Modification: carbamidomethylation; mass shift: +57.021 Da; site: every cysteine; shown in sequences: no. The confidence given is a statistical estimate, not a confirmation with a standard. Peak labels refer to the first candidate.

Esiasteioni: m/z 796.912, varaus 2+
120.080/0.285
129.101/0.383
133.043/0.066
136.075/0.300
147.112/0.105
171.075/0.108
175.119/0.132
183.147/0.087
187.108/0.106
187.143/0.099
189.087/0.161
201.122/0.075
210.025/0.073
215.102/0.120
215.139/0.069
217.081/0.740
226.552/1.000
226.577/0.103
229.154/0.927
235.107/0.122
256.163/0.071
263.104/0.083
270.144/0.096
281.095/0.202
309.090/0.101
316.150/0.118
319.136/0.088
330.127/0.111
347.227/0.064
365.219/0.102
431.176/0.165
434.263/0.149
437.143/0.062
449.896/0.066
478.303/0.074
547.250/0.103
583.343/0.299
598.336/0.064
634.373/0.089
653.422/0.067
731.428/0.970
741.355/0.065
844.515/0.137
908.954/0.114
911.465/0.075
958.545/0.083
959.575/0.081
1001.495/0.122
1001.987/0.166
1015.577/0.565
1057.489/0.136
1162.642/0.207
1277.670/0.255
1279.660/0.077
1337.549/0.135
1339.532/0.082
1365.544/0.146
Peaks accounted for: 147.11 y1, 347.23 y3, 434.26 y4, 634.37 y6, 731.43 y7, 844.52 y8, 958.55 y9, 1015.58 y10, 1162.64 y11, 1277.67 y12, 217.08 b2, 316.15 b3, 431.18 b4, 129.10 y1-H2O, 189.09 a2, 319.14 FGN internal, 330.13 DVD internal, 120.08 F immonium
Candidate peptides:
- TDVDFGNLPSLSSIK - 99%
Elemental formula: C70H113N17O25
Theoretical neutral mass: 1591.8094 Da
Bonds covered: 11 of 14
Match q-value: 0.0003
From protein: ABC transporter substrate-binding protein (CBS1_08840, A0AAE5XCU7)
Species: Fervidobacterium changbaicum
Neutral mass: 1591.809 Da
Order not shown by the fragments: T1-D2, S10-L11, S13-I14

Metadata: The sample material stems from Fervidobacterium changbaicum. Peptides were generated by digestion with trypsin. Instrument used: Orbitrap Exploris 480.